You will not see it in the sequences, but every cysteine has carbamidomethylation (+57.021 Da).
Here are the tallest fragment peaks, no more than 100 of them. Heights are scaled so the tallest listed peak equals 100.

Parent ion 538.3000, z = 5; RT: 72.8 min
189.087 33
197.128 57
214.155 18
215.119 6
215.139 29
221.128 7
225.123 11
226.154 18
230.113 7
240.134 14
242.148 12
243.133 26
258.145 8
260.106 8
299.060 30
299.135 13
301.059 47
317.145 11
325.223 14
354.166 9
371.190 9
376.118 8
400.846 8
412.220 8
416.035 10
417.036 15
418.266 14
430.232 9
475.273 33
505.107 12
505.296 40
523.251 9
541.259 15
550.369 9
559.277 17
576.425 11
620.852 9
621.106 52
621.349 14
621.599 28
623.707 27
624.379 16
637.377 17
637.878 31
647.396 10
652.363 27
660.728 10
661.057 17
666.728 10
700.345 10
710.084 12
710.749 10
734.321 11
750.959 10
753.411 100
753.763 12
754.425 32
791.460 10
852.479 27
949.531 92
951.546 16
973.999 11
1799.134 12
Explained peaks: y4 at 418.266; y5 at 505.296; y6 at 652.363; y7 at 753.411; y8 at 852.479; y9 at 949.531; y9++ at 475.273; y12++ at 637.377; y17+++ at 623.707; y18+++ at 666.728; b2 at 189.087; b3 at 317.145; b4 at 430.232; b5 at 559.277; b3-H2O at 299.135; b4-H2O at 412.220; b5-H2O at 541.259; KPV internal at 325.223; QLE internal at 371.190; PKPVK internal at 550.369
Potential peptides: {"STQLEMQ[Deamidated]LEKPKPVKPVTFSTGIK": "85%", "STQLEMQLEKPKPVKPVTFSTGIK picked at isotope +1": "15%"}
The 1 Da shift has two readings: isotope or deamidation.
Modifications: deamidation on Q7
Formula: C121H203N29O37S
Backbone bonds with an ion: 13 of 23
Protein: CDK-activating kinase assembly factor MAT1 (MNAT1, P51948)
Protein's organism: Homo sapiens

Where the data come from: Organism: Homo sapiens. Proteolysis: trypsin. How were the ions fragmented? By HCD.